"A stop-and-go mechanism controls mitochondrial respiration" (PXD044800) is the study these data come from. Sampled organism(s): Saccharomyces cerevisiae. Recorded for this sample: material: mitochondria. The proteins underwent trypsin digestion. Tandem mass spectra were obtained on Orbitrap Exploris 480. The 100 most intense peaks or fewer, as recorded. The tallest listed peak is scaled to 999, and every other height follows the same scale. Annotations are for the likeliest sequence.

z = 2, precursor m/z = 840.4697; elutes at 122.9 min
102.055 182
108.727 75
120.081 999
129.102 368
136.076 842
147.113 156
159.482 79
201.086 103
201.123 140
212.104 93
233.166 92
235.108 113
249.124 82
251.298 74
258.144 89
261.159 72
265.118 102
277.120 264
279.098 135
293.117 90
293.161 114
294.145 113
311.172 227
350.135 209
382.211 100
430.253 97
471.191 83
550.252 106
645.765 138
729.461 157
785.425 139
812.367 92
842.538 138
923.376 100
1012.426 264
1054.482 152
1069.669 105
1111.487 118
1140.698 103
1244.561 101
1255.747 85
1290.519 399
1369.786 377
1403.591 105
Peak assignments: 147.113 -> y1, 729.461 -> y7, 842.538 -> y8, 1069.669 -> y10, 1140.698 -> y11, 1255.747 -> y12, 1369.786 -> y13, 212.104 -> b2, 311.172 -> b3, 129.102 -> y1-H2O, 293.161 -> b3-H2O, 294.145 -> b3-NH3, 102.055 -> imm. E
Interpretation: NPVNDANLLGAEVLIK (prob. 99%)
Mods: none; Precursor mass error: -0.3 ppm; Species: Saccharomyces cerevisiae; Neutral mass: 1678.925 Da; Residues whose order the peaks leave open: N1-P2, N7-L8, G10-I15